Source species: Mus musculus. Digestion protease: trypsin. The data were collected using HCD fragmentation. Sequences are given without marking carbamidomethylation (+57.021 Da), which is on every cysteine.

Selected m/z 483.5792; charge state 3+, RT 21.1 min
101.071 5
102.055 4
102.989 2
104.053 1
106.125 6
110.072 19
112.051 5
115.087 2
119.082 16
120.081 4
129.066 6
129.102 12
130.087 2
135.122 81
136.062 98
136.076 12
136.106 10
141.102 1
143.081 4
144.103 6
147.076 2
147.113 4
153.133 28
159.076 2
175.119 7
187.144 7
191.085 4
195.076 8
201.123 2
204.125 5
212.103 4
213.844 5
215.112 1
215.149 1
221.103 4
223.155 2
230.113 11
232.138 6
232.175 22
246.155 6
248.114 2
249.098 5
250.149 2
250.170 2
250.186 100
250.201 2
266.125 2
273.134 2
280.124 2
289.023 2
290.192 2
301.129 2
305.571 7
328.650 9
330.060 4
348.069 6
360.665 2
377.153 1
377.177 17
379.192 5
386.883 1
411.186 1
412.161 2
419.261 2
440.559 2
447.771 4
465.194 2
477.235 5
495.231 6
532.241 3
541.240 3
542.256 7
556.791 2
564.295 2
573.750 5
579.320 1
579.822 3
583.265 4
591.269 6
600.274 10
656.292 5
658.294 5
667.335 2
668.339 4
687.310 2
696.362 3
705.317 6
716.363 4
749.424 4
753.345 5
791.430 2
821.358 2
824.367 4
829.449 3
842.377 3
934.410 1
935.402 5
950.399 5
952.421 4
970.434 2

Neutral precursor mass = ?
The calculation (m/z − 1.00728) × 3 returns 1447.716 Da.

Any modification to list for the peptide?
Yes, it is modified: a heavy SILAC label on K8 and a heavy SILAC label on K11.

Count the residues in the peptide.
A total of 11 residues.

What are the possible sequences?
{"TQQHYYEK(+6)DPK(+6)": 0.99}

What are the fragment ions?
101.071 immonium Q, 102.055 immonium E, 110.072 immonium H, 135.122 y1-H2O, 136.076 immonium Y, 136.106 y1-NH3, 153.133 y1, 212.103 b2-H2O, 230.113 b2, 232.175 y2-H2O, 250.170 y4++, 250.186 y2, 379.192 internal-EK(+6)D, 411.186 b6++, 495.231 b4, 542.256 internal-YEK(+6)D, 591.269 b9-H2O++, 600.274 b9++, 658.294 b5, 791.430 y6, 821.358 b6, 950.399 b7

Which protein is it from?
Glycogen phosphorylase, muscle form (Pygm, Q9WUB3), residues 71 to 81 (other genes whose proteins hold it: 1).

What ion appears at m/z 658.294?
At m/z 658.294 the ion is b5, which denotes the first 5 residues (TQQHY), charge 1+.

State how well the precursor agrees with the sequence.
Error in ppm: +1.6 (calculated m/z 483.5784).

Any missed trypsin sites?
Zero.